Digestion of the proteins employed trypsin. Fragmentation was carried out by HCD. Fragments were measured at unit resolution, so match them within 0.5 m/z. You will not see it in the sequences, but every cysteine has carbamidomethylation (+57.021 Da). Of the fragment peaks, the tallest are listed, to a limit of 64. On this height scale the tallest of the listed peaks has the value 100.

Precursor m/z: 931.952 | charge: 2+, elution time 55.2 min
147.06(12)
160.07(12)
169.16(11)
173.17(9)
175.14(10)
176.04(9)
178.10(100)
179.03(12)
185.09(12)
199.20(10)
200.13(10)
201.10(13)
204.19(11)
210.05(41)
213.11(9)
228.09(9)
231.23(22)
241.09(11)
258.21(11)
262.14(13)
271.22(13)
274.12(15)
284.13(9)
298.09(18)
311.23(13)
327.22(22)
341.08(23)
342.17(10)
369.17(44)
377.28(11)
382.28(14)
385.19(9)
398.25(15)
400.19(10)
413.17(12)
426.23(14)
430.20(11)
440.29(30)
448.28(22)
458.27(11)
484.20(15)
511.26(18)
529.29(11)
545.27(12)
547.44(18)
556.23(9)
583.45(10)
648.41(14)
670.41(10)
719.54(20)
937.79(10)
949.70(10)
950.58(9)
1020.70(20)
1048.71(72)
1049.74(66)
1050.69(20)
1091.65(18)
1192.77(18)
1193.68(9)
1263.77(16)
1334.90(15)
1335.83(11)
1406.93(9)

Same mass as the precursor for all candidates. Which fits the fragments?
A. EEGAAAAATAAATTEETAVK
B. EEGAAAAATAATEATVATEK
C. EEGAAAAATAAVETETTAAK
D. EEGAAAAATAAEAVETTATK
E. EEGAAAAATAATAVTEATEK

Candidate B, EEGAAAAATAATEATVATEK. b and y ions matched: 11 for A, 15 for B, 10 for C, 10 for D and 12 for E.

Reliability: very high
Fragment matches: 231.23 is a2, 369.17 is b4-H2O, 377.28 is y3, 440.29 is b5-H2O, 448.28 is y4, 458.27 is b5, 529.29 is b6, 547.44 is y5, 648.41 is y6, 719.54 is y7, 949.70 is y9, 1020.70 is y10, 1091.65 is y11, 1192.77 is y12, 1193.68 is y12 isotope, 1263.77 is y13, 1334.90 is y14, 1335.83 is y14 isotope